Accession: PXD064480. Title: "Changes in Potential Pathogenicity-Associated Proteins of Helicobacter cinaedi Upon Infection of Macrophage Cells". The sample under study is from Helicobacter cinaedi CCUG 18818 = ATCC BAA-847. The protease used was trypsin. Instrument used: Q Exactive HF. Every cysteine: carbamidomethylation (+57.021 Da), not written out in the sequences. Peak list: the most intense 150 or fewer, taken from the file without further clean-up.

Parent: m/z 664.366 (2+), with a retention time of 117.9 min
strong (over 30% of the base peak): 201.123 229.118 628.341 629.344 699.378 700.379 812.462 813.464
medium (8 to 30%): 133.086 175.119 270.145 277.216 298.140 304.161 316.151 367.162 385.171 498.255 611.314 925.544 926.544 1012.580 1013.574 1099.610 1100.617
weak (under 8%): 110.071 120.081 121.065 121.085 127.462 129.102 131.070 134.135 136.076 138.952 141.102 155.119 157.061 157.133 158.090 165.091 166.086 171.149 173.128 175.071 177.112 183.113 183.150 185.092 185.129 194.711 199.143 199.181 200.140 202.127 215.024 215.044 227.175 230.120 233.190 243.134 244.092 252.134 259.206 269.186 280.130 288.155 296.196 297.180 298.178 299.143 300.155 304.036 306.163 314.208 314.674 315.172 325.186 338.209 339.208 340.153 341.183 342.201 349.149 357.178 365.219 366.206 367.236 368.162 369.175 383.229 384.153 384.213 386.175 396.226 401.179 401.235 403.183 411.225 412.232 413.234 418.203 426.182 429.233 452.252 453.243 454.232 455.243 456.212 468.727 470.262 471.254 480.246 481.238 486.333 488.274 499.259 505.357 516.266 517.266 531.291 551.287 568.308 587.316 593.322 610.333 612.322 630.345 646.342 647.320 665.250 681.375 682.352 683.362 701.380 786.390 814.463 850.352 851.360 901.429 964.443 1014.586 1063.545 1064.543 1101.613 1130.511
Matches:
1. DLSSLLAPLNER, probability 99%
Theoretical neutral mass: 1326.7143 Da
Explained intensity: 73%
Protein match: Glycerol-3-phosphate dehydrogenase [NAD(P)+] (gpsA, A0AAI8QHT1)
Measured neutral mass: 1326.717 Da
Order not fixed by the main ion series: D1-L2
Peaks accounted for: internal SS-H2O 157.061, internal LA-CO 157.133, y1-NH3 158.090, internal SS 175.071, y1 175.119, internal LA 185.129, internal LL-CO 199.181, a2 201.123, a2 13C 202.127, internal LL 227.175, b2 229.118, b2 13C 230.120, internal NE 244.092, a3 288.155, internal SLL-H2O 296.196, b3-H2O 298.140, b3-H2O 13C 299.143, y2 304.161, internal SLL 314.208, b3 316.151, internal PLN 325.186, y6-H2O(2+) 341.183, internal LNE 357.178, b4-H2O 385.171, b4-H2O 13C 386.175, internal APLN 396.226, y3-NH3 401.179, b4 403.183, y3 418.203, internal PLNE 454.232, a5 488.274, b5-H2O 498.255, b5-H2O 13C 499.259, b5 516.266, b5 13C 517.266, y4 531.291, y5-H2O 610.333, y5-NH3 611.314, y5-NH3 13C 612.322, y5 628.341, y5 13C 629.344, y5 13C2 630.345, y6-NH3 682.352, y6 699.378, y6 13C 700.379, y6 13C2 701.380, y7 812.462, y7 13C 813.464, y7 13C2 814.463, y8 925.544, y8 13C 926.544, y9 1012.580, y10 1099.610, y10 13C 1100.617, y10 13C2 1101.613